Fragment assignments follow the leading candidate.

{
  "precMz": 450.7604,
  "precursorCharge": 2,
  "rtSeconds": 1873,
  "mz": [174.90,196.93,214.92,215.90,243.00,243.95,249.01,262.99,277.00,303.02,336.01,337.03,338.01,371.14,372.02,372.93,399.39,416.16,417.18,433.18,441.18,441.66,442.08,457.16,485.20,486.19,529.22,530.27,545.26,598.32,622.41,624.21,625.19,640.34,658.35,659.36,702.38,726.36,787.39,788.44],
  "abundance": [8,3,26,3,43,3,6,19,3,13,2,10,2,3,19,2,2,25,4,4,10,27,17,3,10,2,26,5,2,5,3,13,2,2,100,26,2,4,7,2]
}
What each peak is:
174.90 y1
303.02 y2
416.16 y3
529.22 y4
658.35 y5
787.39 y6
243.00 b2
372.02 b3
485.20 b4
598.32 b5
726.36 b6
640.34 y5-H2O
214.92 a2
457.16 a4
441.66 parent-H2O^2
372.93 b3 M+1
417.18 y3 M+1
486.19 b4 M+1
530.27 y4 M+1
659.36 y5 M+1
788.44 y6 M+1
Proposed sequence: LEEIIQR
Probability: 98%
Modified residues: none
Monoisotopic mass: 899.5076 Da
Precursor mass error: -1.5 ppm
Intensity explained: 77%
Backbone bonds with an ion: 6 of 6
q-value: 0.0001
Neutral mass: 899.506 Da
Order taken from the database: none

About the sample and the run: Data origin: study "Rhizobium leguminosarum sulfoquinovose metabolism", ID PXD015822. Source organism: Rhizobium cf. leguminosarum. Sample details: material: whole cell lysate; treatment: sulfoquinovose. Protein digestion was performed with trypsin. Instrument and fragmentation method: LTQ Orbitrap Elite, CID. Fragments were measured at unit resolution, so match them within 0.5 m/z.